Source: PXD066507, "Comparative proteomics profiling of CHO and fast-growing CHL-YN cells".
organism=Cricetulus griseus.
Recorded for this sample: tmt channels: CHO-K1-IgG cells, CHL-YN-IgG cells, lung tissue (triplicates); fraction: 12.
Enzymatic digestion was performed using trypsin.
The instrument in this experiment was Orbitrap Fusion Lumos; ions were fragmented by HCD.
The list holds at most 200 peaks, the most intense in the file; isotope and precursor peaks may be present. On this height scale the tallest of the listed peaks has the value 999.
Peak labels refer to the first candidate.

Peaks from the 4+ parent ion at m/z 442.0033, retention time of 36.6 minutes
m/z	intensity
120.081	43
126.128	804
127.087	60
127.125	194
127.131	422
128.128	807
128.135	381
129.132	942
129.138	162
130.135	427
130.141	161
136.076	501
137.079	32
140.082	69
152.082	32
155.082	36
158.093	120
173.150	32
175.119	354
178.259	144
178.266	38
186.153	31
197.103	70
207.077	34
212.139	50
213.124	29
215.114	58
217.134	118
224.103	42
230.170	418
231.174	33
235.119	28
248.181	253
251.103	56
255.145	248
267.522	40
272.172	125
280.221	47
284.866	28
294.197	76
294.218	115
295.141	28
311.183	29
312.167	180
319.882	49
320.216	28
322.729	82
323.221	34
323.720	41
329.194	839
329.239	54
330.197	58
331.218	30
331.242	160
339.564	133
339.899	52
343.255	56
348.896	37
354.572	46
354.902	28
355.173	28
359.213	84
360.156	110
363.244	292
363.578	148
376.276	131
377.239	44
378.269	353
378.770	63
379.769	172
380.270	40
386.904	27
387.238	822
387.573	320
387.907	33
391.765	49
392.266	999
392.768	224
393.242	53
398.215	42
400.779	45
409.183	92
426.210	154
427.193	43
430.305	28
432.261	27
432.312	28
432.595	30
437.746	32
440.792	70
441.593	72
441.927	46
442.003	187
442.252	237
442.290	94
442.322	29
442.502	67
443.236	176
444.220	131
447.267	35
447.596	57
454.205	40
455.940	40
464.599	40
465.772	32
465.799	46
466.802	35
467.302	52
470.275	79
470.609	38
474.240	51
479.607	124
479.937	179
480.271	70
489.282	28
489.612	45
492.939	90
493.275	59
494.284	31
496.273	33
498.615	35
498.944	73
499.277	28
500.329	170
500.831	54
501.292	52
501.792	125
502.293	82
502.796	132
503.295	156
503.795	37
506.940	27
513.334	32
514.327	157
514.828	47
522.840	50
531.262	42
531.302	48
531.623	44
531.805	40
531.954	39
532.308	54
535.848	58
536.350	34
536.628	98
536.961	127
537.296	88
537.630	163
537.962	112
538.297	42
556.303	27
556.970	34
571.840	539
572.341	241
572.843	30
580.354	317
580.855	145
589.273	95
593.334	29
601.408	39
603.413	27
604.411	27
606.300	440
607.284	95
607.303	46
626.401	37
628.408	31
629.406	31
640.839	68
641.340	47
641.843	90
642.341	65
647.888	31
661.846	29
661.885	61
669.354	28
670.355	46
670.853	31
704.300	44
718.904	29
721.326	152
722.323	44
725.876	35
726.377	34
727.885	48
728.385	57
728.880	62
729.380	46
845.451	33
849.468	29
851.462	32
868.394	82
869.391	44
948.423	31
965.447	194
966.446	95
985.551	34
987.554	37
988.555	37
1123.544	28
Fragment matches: 120.081 -> Imm-F | 126.128 -> tag reporter | 127.087 -> internal-GP-28 | 127.125 -> tag reporter | 127.131 -> tag reporter | 128.128 -> tag reporter | 128.135 -> tag reporter | 129.132 -> tag reporter | 129.138 -> tag reporter | 130.135 -> tag reporter | 130.141 -> tag reporter | 136.076 -> Imm-Y | 137.079 -> Imm-Y iso1 | 155.082 -> internal-GP | 158.093 -> y1-17 | 175.119 -> y1 | 230.170 -> cleaved tag | 231.174 -> cleaved tag iso1 | 255.145 -> y2-17 | 267.522 -> b3^3 | 272.172 -> y2 | 294.218 -> b1^2 | 295.141 -> y5-17^2 | 311.183 -> y3-18 | 312.167 -> y3-17 | 322.729 -> b2^2 | 329.194 -> y3 | 330.197 -> y3 iso1 | 348.896 -> b5^3 | 360.156 -> internal-PFD | 387.238 -> b6^3 | 387.573 -> b6^3 iso1 | 387.907 -> b6^3 iso2 | 392.266 -> b3-17^2 | 392.768 -> b3-17^2 iso1 | 400.779 -> b3^2 | 426.210 -> y4-17 | 437.746 -> p-17^4 | 442.003 -> p^4 | 442.252 -> p^4 iso1 | 442.502 -> p^4 iso2 | 479.607 -> b8^3 | 479.937 -> b8^3 iso1 | 480.271 -> b8^3 iso2 | 498.615 -> b9^3 | 514.327 -> b5-17^2 | 514.828 -> b5-17^2 iso1 | 522.840 -> b5^2 | 571.840 -> b6-17^2 | 572.341 -> b6-17^2 iso1 | 572.843 -> b6-17^2 iso2 | 580.354 -> b6^2 | 580.855 -> b6^2 iso1 | 589.273 -> y5-17 | 606.300 -> y5 | 607.303 -> y5 iso1 | 661.885 -> b7^2 | 704.300 -> y6-17 | 718.904 -> b8^2 | 721.326 -> y6 | 868.394 -> y7 | 869.391 -> y7 iso1 | 948.423 -> y8-17 | 965.447 -> y8 | 966.446 -> y8 iso1
Assignment: (+229.16)-K(+229.16)GRPFDYNGPR (0.99)
Molecular formula: C74[13C]8H127N21[15N]2O20; Theoretical neutral mass: 1763.9837 Da; Backbone bonds with an ion: 10 of 10; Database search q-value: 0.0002